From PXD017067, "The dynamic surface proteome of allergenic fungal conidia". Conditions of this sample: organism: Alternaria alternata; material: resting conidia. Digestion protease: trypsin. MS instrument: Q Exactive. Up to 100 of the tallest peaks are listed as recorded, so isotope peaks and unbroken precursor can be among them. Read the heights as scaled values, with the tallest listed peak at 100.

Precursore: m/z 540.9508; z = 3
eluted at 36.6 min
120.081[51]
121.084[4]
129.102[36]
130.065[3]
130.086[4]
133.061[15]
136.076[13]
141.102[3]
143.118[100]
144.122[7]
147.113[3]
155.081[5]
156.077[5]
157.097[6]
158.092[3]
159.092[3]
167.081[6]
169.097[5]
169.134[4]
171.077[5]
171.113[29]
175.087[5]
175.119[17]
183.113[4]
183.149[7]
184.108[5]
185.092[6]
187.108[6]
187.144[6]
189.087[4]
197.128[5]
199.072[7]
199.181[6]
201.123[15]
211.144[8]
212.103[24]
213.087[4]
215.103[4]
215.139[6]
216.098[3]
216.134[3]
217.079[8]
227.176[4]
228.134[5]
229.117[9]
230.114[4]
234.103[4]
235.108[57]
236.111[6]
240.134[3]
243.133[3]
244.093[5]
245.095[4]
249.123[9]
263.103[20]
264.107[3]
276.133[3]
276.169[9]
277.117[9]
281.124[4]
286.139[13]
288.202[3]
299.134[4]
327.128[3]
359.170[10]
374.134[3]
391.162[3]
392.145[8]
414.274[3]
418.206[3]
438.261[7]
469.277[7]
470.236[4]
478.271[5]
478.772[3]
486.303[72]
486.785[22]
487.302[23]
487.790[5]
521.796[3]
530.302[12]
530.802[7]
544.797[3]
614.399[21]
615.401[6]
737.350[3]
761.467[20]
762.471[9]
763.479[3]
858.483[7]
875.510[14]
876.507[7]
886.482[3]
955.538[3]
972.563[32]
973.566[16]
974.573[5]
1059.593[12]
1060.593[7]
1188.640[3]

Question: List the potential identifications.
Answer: GLDFESPNFKPLTR, very high, 99%

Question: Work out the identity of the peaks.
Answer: a2 at 143.118, y4 at 486.303, int DF-CO at 235.108, imm. F at 120.081, y8 at 972.563, b2 at 171.113, int PN at 212.103, y4 iso1 at 487.302, y8^2+ at 486.785, y5 at 614.399, int DF at 263.103, y6 at 761.467, y1 at 175.119, y8 iso1 at 973.566, int LD-CO at 201.123, y7 at 875.510, b3 at 286.139, y9 at 1059.593, y9^2+ at 530.302, int PNF at 359.170, y6 iso1 at 762.471, y2 at 276.169, int LD at 229.117, int FE-CO at 249.123, int FE at 277.117, int DFE at 392.145, int PL at 211.144, y7^2+ at 438.261, int PL-CO at 183.149, y4-NH3 at 469.277, y7-NH3 at 858.483, y7 iso1 at 876.507, y9 iso1 at 1060.593, a2 iso1 at 144.122, y9^2+ iso1 at 530.802, int DF-CO iso1 at 236.111, int SP at 185.092, int SP-H2O at 167.081, y5 iso1 at 615.401, int LT-CO at 187.144, int LT at 215.139, int SP-CO at 157.097, y8-NH3^2+ at 478.271, int LT-H2O at 197.128, y8 iso2 at 974.573, int PN-CO at 184.108, imm. F iso1 at 121.084, int SPN-H2O at 281.124, int SPN at 299.134, y8-NH3 at 955.538, int DFE-H2O at 374.134, y6 iso2 at 763.479, y8-NH3^2+ iso1 at 478.772, y1-NH3 at 158.092, int DF iso1 at 264.107, y10 at 1188.640

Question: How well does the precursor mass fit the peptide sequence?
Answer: From the calculated m/z, 540.9509, an error of -0.1 ppm follows.

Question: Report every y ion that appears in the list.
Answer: y1, y2, y4, y5, y6, y7, y8, y9 and y10.